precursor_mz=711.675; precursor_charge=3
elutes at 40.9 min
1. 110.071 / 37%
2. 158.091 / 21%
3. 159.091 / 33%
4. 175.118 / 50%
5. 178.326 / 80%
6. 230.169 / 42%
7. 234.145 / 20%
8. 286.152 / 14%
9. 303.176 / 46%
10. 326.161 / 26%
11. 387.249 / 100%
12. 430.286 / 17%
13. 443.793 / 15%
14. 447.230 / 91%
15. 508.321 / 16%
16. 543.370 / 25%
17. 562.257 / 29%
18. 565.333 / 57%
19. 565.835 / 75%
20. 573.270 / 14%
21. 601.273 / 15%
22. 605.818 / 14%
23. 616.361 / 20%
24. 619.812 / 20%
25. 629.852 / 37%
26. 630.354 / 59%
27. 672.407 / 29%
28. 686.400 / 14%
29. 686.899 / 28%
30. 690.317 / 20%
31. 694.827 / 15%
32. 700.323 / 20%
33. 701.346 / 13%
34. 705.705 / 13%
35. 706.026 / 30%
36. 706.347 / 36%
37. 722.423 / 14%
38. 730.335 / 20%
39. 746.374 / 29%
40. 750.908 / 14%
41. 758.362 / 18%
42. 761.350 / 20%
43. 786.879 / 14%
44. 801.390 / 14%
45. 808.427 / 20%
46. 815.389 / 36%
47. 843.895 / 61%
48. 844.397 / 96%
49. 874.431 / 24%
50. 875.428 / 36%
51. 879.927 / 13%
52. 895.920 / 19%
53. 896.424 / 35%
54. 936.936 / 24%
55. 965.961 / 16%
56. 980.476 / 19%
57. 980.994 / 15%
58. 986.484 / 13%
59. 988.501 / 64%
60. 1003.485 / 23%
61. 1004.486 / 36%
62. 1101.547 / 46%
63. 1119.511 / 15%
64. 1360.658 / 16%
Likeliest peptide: WREEQMERLEALDANSR
Reliability: 0.99
Not ruled out: n/a
Modifications: none | Formula: C88H141N29O31S | Bond coverage: 8 of 16 | Protein match: Clathrin light chain A (CLTA, P09496) | Protein positions: 113-129 | Protein's organism: Homo sapiens | Neutral mass: 2132.003 Da
Peak identities:
| m/z | ion |
|---|---|
| 158.091 | y1-17 |
| 159.091 | immonium W |
| 175.118 | y1 |
| 326.161 | b2-17 |
| 447.230 | y4 |
| 562.257 | y5 |
| 601.273 | b4 |
| 746.374 | y7 |
| 758.362 | y13-17(2+) |
| 843.895 | b13(2+) |
| 844.397 | b13(2+) 13C |
| 875.428 | y8 |
| 895.920 | y15(2+) |
| 896.424 | y15(2+) 13C |
| 988.501 | y9 |

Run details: In terms of species, the sample is from Homo sapiens. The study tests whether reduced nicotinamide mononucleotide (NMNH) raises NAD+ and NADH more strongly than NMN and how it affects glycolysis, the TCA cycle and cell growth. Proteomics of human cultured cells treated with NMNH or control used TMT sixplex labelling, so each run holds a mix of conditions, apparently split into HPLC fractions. Experimental condition: material: cultured cells. The digest was prepared with trypsin. The peptide ions were fragmented by HCD; the mass spectrometer was Orbitrap Fusion Lumos.